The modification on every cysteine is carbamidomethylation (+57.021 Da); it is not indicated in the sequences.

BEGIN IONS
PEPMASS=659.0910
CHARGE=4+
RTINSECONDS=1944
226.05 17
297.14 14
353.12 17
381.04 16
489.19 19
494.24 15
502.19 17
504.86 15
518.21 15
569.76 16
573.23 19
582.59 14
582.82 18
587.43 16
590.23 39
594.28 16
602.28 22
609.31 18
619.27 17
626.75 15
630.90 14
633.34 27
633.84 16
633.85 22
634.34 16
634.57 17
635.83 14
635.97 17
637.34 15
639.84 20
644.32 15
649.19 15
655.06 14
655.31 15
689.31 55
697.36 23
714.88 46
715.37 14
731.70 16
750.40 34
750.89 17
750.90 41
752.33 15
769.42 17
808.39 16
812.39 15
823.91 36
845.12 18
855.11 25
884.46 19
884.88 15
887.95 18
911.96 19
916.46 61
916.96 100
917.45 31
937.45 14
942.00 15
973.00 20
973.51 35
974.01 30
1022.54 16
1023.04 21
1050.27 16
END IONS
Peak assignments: b3-H2O at 297.14 | b5 at 590.23 | y12 2+ at 633.34 | b6 at 689.31 | y13 2+ at 714.88 | y14 2+ at 750.90 | y15 2+ at 823.91 | y17 2+ at 887.95 | y18 2+ at 916.96 | y19 2+ at 973.51 | y20 2+ at 1022.54
Peptide call: TVNQM[+15.9949]VIGGAM[+15.9949]AYTFLKAQGKSTGK - good
Chemical formula: C114H189N31O36S2; Theoretical neutral mass: 2632.3353 Da; Precursor error: -0.2 ppm; Bonds covered: 8 of 24; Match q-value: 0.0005; Source protein: Phosphoglycerate kinase (PGKS, Q66PT2); Location: 221-245; Neutral mass: 2632.335 Da

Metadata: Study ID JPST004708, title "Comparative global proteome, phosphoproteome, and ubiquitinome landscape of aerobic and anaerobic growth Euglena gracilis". Organism: Euglena gracilis. Sample details: strain: NIES-48; material: cells; treatment: anaerobic (sealed, dark, no shaking, 2 days); medium: nitrogen-free modified Cramer-Myers medium pH 3.5; extract: K-epsilon-GG ubiquitin remnant peptide enrichment; method: timsTOF HT, 60 min gradient, DDA. Enzyme used for proteolysis: trypsin. The fragment scans are low resolution (about ±0.5 m/z).